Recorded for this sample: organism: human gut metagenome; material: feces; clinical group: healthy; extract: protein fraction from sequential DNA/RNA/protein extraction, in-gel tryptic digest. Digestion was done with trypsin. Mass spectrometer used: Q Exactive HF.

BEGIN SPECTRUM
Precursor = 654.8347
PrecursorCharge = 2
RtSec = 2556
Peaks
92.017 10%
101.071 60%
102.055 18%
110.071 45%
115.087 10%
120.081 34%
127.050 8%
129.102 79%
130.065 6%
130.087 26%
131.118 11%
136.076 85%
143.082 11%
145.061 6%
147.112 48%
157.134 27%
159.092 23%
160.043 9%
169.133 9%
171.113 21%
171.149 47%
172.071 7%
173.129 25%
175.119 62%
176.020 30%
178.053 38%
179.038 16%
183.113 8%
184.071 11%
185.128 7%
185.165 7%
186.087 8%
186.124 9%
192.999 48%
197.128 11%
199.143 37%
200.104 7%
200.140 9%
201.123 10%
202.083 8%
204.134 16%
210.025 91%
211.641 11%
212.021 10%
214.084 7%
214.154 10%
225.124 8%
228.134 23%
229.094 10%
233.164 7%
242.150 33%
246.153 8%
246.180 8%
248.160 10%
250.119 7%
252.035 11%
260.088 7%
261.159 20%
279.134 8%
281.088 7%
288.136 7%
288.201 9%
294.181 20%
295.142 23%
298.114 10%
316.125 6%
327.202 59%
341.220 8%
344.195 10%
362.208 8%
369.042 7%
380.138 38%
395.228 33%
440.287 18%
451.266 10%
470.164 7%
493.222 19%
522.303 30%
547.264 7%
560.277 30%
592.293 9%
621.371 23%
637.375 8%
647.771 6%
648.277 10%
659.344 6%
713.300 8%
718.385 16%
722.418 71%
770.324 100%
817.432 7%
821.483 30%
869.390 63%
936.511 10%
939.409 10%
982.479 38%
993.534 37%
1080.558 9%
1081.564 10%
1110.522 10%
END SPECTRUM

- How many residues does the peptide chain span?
  The peptide has 14 residues.

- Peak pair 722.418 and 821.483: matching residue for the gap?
  Delta = 99.065; match: valine (V) (residue mass 99.068).

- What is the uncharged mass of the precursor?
  With 1.00728 as the proton mass, (m/z − 1.00728) × 2 = 1307.655 Da.

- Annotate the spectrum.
  Y immonium at 136.076, b3 at 172.071, y1 at 175.119, b4 at 229.094, y2 at 288.201, b5-H2O at 298.114, b5 at 316.125, y3 at 451.266, b7-H2O at 470.164, y4 at 522.303, y5 at 621.371, y6 at 722.418, y7 at 821.483, y8 at 936.511, y9 at 993.534, y10 at 1080.558, y10 iso1 at 1081.564

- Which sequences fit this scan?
  GGGGSGDVTVAYIR
Confidence: 0.90
Also possible: none found

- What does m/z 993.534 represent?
  What appears at m/z 993.534 is y9, namely the last 9 residues (GDVTVAYIR), charge 1+.

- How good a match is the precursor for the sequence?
  Expected m/z 654.8308; deviation +6.0 ppm.

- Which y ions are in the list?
  y1, y2, y3, y4, y5, y6, y7, y8, y9 and y10.